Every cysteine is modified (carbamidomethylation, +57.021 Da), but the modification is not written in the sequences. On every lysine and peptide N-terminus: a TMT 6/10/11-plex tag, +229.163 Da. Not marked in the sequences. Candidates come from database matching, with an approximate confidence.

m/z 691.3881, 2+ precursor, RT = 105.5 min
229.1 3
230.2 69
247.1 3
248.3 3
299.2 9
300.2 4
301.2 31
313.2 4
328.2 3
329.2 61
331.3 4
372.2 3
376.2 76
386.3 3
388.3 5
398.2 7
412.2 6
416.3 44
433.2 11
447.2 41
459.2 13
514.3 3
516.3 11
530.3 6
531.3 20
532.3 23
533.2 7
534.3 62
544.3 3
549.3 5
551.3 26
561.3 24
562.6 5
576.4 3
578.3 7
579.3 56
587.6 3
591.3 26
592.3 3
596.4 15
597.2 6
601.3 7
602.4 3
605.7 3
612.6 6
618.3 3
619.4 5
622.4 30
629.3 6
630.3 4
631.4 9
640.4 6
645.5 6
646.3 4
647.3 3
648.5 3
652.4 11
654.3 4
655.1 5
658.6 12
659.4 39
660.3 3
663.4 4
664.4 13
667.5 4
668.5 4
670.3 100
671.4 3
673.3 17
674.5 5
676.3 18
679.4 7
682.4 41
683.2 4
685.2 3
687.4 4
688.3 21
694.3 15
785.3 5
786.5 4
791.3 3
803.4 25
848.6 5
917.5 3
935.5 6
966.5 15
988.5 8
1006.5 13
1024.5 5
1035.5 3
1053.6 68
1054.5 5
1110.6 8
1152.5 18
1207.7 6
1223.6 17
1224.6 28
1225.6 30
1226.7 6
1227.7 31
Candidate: VSYDPGSAK [firm, 99%]
Mods: only the fixed ones | Formula: C56[13C]8H102N12[15N]2O19 | Monoisotopic mass: 1380.7655 Da | Error: -2.8 ppm | Intensity explained: 49% | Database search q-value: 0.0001 | Taxon: Rattus norvegicus | Observed mass: 1380.762 Da | Residues whose order the peaks leave open: none
Ion assignments: 376.2 [y1], 1053.6 [y8], 534.3 [y3], 329.2 [b1], 579.3 [b3], 416.3 [b2], 682.4 [precursor-H2O++], 447.2 [y2], 301.2 [a1], 591.3 [y4], 551.3 [a3], 803.4 [y6], 561.3 [b3-H2O], 688.3 [y5], 676.3 [b4-H2O], 966.5 [y7], 694.3 [b4], 1006.5 [b8], 516.3 [y3-H2O], 988.5 [b8-H2O], 398.2 [b2-H2O], 935.5 [b7], 785.3 [y6-H2O], 388.3 [a2], 1054.5 [y8 M+1], 592.3 [y4 M+1], 1035.5 [y8-H2O], 791.3 [b5], 917.5 [b7-H2O]

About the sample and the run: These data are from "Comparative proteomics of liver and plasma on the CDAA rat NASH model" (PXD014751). The sample was obtained from Rattus norvegicus. Conditions of this sample: strain: Han Wistar (RjHan:WI); time: 12 weeks on diet; diet: CDAA and CSAA animals mixed in one TMT plex. The digestion used trypsin. Instrument and fragmentation method: Orbitrap Fusion Lumos, CID. Low-resolution MS/MS; allow 0.5 m/z on fragment masses.